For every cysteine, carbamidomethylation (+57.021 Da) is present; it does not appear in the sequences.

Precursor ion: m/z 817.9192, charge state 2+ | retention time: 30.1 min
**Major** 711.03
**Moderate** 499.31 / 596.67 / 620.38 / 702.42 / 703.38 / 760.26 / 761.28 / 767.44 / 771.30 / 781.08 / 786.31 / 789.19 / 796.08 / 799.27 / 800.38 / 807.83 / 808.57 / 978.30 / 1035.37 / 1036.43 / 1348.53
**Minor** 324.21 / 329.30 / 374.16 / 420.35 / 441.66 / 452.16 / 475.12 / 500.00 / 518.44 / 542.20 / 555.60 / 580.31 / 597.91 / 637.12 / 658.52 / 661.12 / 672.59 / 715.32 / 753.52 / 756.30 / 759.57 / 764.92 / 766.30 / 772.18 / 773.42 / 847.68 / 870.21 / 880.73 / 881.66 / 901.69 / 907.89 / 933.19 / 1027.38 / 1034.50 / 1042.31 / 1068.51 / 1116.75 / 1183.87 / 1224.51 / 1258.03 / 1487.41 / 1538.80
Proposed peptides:
1. LTPVETDEGIEYIR (0.90)
PTMs: none
Chemical formula: C72H115N17O26
Precursor error: +2.4 ppm
Intensity explained: 20%
Bonds covered: 4 of 13
Source protein: Nodulation protein L (Amuc_0739, B2UQ40)
Position in protein: 121-134
Taxon: Akkermansia muciniphila
Observed mass: 1633.824 Da
Fragment assignments: 580.31 -> y4+ | 1224.51 -> y10+ | 711.03 -> y12++ | 756.30 -> b7+ | 808.57 -> precursor-H2O++

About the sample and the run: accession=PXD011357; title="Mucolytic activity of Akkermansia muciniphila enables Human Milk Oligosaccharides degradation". The sample under study is from Akkermansia muciniphila ATCC BAA-835. Conditions of this sample: strain: Muc T (ATCC BAA-835); material: cells; genotype: wild type; medium: basal medium with 0.5% purified mucin; time: 15 h. The proteins underwent trypsin digestion. MS instrument: LTQ Orbitrap | fragmentation: CID. Fragment tolerance: 0.5 m/z.